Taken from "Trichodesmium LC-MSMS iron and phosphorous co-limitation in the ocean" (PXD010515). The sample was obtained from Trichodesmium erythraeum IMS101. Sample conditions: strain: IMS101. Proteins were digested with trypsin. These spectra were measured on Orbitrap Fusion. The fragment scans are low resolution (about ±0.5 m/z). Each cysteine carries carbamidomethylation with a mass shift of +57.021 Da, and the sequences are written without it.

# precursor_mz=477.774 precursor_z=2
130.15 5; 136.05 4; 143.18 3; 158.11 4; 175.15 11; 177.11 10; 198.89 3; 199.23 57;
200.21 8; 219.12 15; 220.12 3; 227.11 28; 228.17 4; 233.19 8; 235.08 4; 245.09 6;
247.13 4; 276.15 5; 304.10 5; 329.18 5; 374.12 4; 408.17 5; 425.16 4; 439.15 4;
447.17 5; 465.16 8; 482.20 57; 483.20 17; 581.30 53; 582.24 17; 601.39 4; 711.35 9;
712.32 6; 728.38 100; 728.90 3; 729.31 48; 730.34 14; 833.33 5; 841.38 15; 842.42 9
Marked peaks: 175.15: y1 +R, 425.16: y3 +YS, 482.20: y4 +G, 581.30: y5 +V, 728.38: y6 +F, 841.38: y7 +L, 227.11: b2 +LL, 374.12: b3 +F, 158.11: y1-NH3, 245.09: y2-NH3, 408.17: y3-NH3, 465.16: y4-NH3, 711.35: y6-NH3, 199.23: a2, 136.05: imm Y, 483.20: y4 isotope, 582.24: y5 isotope, 712.32: y6-NH3 isotope, 842.42: y7 isotope
Rank 1: LLFVGYSR
Posterior probability: 0.99
Modified residues: none
Chemical formula: C46H71N11O11
Monoisotopic mass: 953.5335 Da
Matched intensity: 71%
Backbone bonds with an ion: 6 of 7
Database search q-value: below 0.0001
Protein match: GIY-YIG domain-containing protein (Tery_3565, Q10YM5)
Location: 46-53
Observed mass: 953.533 Da